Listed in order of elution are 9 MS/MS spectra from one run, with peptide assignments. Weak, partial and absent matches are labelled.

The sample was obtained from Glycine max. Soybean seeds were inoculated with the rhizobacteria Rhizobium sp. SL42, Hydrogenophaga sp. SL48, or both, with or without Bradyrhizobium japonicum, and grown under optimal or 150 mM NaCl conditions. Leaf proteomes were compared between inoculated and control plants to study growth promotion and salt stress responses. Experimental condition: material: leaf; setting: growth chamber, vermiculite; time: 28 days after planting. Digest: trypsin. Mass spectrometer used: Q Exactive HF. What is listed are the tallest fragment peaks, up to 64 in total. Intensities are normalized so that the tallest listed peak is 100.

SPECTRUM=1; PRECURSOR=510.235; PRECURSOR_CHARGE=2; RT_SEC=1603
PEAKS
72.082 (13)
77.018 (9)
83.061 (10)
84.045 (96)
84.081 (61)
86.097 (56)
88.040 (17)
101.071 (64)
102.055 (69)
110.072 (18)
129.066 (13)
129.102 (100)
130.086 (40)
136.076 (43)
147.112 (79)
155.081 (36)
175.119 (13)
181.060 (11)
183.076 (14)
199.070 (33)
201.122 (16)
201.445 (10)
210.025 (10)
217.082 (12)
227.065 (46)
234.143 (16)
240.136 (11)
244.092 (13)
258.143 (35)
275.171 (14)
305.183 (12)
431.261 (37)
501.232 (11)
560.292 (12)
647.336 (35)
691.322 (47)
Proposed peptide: EDQSEGVQK
Est. probability: 90%
Monoisotopic mass: 1018.4567 Da
Assigned peaks: imm(V) = 72.082 | imm(E-H2O) = 84.045 | imm(K-NH3) = 84.081 | imm(D) = 88.040 | imm(Q) = 101.071 | a1 = 102.055 | y1-H2O = 129.102 | y1-NH3 = 130.086 | y1 = 147.112 | a2 = 217.082 | b2-H2O = 227.065 | y2-NH3 = 258.143 | y2 = 275.171 | y4 = 431.261 | precursor-H2O²⁺ = 501.232 | y6 = 647.336

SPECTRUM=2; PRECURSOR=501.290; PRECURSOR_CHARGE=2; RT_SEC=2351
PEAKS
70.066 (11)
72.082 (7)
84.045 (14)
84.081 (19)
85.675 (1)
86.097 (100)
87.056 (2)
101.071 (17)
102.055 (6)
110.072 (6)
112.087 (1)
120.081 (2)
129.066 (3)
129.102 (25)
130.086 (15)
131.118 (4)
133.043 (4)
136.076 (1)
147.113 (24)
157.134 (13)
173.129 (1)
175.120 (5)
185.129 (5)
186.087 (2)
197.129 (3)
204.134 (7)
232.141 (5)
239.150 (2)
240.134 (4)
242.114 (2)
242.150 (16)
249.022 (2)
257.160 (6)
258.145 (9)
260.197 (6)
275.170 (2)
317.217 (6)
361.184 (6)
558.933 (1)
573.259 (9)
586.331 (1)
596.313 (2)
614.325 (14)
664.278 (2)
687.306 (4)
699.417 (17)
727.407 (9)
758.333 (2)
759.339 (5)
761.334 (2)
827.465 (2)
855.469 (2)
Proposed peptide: QKGGKDAIGK
Est. probability: 80%
Assigned peaks: imm(Q-NH3) = 84.045 | imm(K-NH3) = 84.081 | imm(L/I) = 86.097 | a1 = 101.071 | y1-H2O = 129.102 | y1-NH3 = 130.086 | y1 = 147.113 | int(AI-CO) = 157.134 | int(AI) = 185.129 | y2 = 204.134 | b2-H2O = 239.150 | b2-NH3 = 240.134 | b2 = 257.160 | y3 = 317.217 | a6 = 586.331 | b6-H2O = 596.313 | b6 = 614.325 | y8-H2O = 727.407 | b9 = 855.469
Likely also present: GAIANPDEGR (2+, m/z 500.25): b2 = 129.066 | y1 = 175.120 | y2 = 232.141 | b3 = 242.150 | y3 = 361.184 | y5 = 573.259 | y6 = 687.306

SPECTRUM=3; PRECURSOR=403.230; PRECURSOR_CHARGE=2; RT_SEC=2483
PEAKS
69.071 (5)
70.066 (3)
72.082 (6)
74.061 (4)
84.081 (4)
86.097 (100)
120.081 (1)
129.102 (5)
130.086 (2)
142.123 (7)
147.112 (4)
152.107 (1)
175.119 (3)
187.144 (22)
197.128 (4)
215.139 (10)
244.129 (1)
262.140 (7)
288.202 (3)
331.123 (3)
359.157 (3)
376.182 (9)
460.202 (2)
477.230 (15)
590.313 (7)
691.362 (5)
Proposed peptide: ITITNDK isolated at M+1
Est. probability: 90%
Monoisotopic mass: 803.4389 Da
Assigned peaks: imm(T) = 74.061 | imm(K-NH3) = 84.081 | imm(L/I) = 86.097 | y1-H2O = 129.102 | y1-NH3 = 130.086 | y1 = 147.112 | a2 = 187.144 | b2-H2O = 197.128 | b2 = 215.139 | y2-H2O = 244.129 | y2 = 262.140 | int(TND) = 331.123 | y3-NH3 = 359.157 | y3 = 376.182 | y4-NH3 = 460.202 | y4 = 477.230 | y5 = 590.313 | y6 = 691.362

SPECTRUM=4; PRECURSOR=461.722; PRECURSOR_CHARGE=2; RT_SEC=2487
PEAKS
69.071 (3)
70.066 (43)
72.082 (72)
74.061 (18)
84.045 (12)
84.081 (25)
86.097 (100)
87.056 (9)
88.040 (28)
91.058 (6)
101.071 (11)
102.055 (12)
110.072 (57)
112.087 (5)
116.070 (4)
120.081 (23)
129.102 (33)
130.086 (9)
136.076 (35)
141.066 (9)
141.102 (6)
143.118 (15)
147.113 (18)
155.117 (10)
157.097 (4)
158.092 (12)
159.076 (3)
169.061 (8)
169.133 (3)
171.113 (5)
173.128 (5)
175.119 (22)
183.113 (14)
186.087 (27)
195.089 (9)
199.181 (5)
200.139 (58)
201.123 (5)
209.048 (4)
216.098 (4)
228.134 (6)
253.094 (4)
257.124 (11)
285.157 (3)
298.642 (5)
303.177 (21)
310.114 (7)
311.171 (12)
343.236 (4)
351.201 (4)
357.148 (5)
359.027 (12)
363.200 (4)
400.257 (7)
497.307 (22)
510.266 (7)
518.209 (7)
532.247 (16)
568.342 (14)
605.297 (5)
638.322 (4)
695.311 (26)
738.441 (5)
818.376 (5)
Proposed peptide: NLYNDGAR
Est. probability: 45%
Assigned peaks: imm(L/I) = 86.097 | a1 = 87.056 | imm(D) = 88.040 | imm(R-NH3) = 112.087 | imm(Y) = 136.076 | y1-NH3 = 158.092 | y1 = 175.119 | a2 = 200.139 | b2 = 228.134 | y3 = 303.177 | a3 = 363.200 | y5 = 532.247 | y6 = 695.311

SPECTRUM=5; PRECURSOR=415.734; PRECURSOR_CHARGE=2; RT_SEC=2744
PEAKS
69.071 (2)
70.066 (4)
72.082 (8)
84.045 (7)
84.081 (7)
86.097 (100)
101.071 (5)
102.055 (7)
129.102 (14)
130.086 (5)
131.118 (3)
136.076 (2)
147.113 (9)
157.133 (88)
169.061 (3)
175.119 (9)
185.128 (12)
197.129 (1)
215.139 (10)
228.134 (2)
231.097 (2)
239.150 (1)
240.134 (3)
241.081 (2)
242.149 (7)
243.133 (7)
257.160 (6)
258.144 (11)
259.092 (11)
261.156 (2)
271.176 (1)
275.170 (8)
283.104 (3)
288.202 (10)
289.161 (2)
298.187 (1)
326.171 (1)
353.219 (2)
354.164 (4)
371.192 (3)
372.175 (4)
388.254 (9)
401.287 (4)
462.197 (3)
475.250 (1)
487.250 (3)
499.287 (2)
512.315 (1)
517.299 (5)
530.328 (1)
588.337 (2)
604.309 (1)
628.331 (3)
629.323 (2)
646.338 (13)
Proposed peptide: AIEELQK
Est. probability: 75%
Runners-up: ALEELQK - 15%
Assigned peaks for the first candidate: imm(E-H2O) = 84.045 | imm(K-NH3) = 84.081 | imm(L/I) = 86.097 | imm(Q) = 101.071 | imm(E) = 102.055 | y1-H2O = 129.102 | y1-NH3 = 130.086 | y1 = 147.113 | a2 = 157.133 | b2 = 185.128 | int(IE-CO) = 215.139 | int(EE-CO) = 231.097 | int(EE-H2O) = 241.081 | int(LQ) = 242.149 | int(IE) = 243.133 | y2-H2O = 257.160 | y2-NH3 = 258.144 | int(EE) = 259.092 | y2 = 275.170 | int(IEE-H2O) = 354.164 | int(ELQ) = 371.192 | int(IEE) = 372.175 | y3 = 388.254 | y4-H2O = 499.287 | y4 = 517.299 | y5-H2O = 628.331 | y5 = 646.338

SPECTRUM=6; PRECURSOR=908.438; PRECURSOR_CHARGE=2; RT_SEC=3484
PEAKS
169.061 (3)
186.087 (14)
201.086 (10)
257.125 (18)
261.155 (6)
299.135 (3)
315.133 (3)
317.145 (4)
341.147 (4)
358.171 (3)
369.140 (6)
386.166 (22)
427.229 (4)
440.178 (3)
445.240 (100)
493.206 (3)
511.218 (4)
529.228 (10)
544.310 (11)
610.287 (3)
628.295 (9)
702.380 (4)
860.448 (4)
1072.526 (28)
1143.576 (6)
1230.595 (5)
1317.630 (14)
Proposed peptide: ANAEISSAPDSASAVPSGGK
Est. probability: 98%
Monoisotopic mass: 1814.8646 Da
Protein match: 26S proteasome non-ATPase regulatory subunit 1 homolog (LOC100817941, I1KQE8)
Position in protein: 866-885
Taxon: Glycine max
Assigned peaks: b2-NH3 = 169.061 | b2 = 186.087 | int(AE) = 201.086 | b3 = 257.125 | y3 = 261.155 | int(PSGG) = 299.135 | int(SASA) = 317.145 | a4 = 358.171 | b4-NH3 = 369.140 | b4 = 386.166 | y5-H2O = 427.229 | y5 = 445.240 | int(PDSASA) = 529.228 | y6 = 544.310 | y8 = 702.380 | y10 = 860.448 | y12 = 1072.526 | y13 = 1143.576 | y14 = 1230.595 | y15 = 1317.630

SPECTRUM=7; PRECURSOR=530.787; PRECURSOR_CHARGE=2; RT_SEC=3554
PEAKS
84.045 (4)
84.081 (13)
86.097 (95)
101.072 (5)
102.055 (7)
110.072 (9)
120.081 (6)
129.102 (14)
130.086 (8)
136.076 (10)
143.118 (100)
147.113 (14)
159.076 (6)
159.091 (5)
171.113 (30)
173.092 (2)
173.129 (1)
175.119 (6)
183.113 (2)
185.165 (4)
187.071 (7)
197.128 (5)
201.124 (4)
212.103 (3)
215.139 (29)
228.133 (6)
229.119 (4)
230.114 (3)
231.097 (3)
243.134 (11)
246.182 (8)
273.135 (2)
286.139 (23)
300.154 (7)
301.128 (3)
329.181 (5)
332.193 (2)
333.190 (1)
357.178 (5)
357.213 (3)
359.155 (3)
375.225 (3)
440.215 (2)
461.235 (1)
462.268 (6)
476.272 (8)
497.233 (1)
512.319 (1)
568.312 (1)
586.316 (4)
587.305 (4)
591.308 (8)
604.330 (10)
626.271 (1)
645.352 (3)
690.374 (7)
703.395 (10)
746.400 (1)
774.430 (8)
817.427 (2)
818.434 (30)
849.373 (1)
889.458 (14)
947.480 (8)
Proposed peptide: GLDAVQTEVK isolated at M+1
Est. probability: 90%
Monoisotopic mass: 1058.5608 Da
Assigned peaks: imm(E-H2O) = 84.045 | imm(K-NH3) = 84.081 | imm(L/I) = 86.097 | imm(Q) = 101.072 | imm(E) = 102.055 | y1-H2O = 129.102 | y1-NH3 = 130.086 | a2 = 143.118 | y1 = 147.113 | int(DA-CO) = 159.076 | b2 = 171.113 | int(DA) = 187.071 | int(LD-CO) = 201.124 | int(QT-H2O) = 212.103 | int(VQ) = 228.133 | int(LD) = 229.119 | int(QT) = 230.114 | int(TE) = 231.097 | y2 = 246.182 | b3 = 286.139 | int(LDA) = 300.154 | a4 = 329.181 | b4 = 357.178 | y3-H2O = 357.213 | int(QTE) = 359.155 | y3 = 375.225 | y4 = 476.272 | y5-H2O = 586.316 | y5-NH3 = 587.305 | y5 = 604.330 | y6 = 703.395 | y7 = 774.430 | y8 = 889.458

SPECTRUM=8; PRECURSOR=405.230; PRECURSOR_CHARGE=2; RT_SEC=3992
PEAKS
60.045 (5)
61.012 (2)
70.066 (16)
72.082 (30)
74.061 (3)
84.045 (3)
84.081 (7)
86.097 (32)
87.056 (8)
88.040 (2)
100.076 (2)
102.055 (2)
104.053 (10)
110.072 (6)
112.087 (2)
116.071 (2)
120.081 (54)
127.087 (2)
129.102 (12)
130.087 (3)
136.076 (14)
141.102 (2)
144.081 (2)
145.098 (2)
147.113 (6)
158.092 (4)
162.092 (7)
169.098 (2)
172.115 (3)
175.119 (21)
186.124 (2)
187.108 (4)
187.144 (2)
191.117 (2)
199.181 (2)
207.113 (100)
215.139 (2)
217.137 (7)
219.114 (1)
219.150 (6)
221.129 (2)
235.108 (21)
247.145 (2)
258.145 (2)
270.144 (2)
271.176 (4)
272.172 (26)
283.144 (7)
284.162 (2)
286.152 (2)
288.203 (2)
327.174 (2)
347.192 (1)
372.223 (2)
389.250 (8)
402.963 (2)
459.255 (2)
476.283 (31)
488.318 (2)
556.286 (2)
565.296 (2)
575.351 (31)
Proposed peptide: SFVSTLR
Est. probability: 85%
Monoisotopic mass: 808.4443 Da
Assigned peaks: a1 = 60.045 | imm(V) = 72.082 | imm(T) = 74.061 | imm(L/I) = 86.097 | imm(R-NH3) = 112.087 | imm(F) = 120.081 | y1-NH3 = 158.092 | int(VS-H2O) = 169.098 | y1 = 175.119 | int(VS) = 187.108 | int(TL-CO) = 187.144 | a2 = 207.113 | int(TL) = 215.139 | int(FV-CO) = 219.150 | b2 = 235.108 | int(FV) = 247.145 | y2-NH3 = 271.176 | y2 = 288.203 | y3-NH3 = 372.223 | y3 = 389.250 | y4-NH3 = 459.255 | y4 = 476.283 | y5 = 575.351

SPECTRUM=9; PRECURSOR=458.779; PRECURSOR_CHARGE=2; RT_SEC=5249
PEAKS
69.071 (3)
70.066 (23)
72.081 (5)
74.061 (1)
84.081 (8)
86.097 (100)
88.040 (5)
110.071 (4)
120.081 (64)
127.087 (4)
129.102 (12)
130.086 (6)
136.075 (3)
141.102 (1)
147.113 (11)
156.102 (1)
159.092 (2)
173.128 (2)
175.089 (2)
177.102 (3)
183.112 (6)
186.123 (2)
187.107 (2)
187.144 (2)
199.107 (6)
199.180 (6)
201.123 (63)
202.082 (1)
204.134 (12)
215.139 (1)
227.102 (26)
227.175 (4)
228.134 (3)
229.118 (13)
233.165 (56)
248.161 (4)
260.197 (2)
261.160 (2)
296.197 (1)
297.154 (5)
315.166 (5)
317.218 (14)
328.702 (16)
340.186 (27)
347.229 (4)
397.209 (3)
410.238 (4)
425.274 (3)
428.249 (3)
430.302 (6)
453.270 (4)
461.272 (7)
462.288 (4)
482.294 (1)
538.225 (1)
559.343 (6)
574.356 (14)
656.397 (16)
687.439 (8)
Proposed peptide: FIPEIIGK
Est. probability: 95%
Monoisotopic mass: 915.5430 Da
Assigned peaks: imm(P) = 70.066 | imm(K-NH3) = 84.081 | imm(L/I) = 86.097 | imm(F) = 120.081 | y1-H2O = 129.102 | y1-NH3 = 130.086 | y1 = 147.113 | y2-H2O = 186.123 | y2-NH3 = 187.107 | int(PE-CO) = 199.107 | int(II-CO) = 199.180 | y2 = 204.134 | int(PE) = 227.102 | int(II) = 227.175 | a2 = 233.165 | b2 = 261.160 | y3 = 317.218 | y6²⁺ = 328.702 | int(IPE) = 340.186 | y4 = 430.302 | int(IPEI) = 453.270 | y5 = 559.343 | y6 = 656.397